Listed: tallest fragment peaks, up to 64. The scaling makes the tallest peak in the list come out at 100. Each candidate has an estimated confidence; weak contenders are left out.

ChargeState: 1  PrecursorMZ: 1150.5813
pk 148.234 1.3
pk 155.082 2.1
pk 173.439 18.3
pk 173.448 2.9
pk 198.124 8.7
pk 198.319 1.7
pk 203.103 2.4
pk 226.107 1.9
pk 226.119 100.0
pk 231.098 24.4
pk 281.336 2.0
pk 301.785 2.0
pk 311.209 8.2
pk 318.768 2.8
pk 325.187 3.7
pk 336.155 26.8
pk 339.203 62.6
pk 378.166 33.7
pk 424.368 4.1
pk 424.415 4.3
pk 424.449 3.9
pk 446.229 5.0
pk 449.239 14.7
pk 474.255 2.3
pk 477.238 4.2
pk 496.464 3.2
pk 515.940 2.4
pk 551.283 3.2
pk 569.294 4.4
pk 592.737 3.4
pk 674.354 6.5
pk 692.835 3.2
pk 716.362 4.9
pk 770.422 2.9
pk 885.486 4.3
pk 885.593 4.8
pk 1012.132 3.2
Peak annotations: 336.155 [y3], 449.239 [y4], 674.354 [y6], 231.098 [b2], 378.166 [b3], 477.238 [b4], 203.103 [a2], 325.187 [internal-VPQ], 339.203 [internal-PQI]
Candidate peptides:
1. TEFVPQIPGY, probability 99%
Modified residues: none | Elemental formula: C55H79N11O16 | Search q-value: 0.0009 | Source protein: Retrotransposon-derived protein PEG10 (PEG10, Q86TG7) | Residues: 627-636 | Protein's organism: Homo sapiens | Measured neutral mass: 1149.574 Da | Residues the ladder does not order: T1-E2, P5-Q6, P8-Y10

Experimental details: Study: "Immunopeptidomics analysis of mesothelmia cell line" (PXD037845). The sample was prepared from Homo sapiens. Enzyme: none (no digestion step). Instrument: Orbitrap Fusion.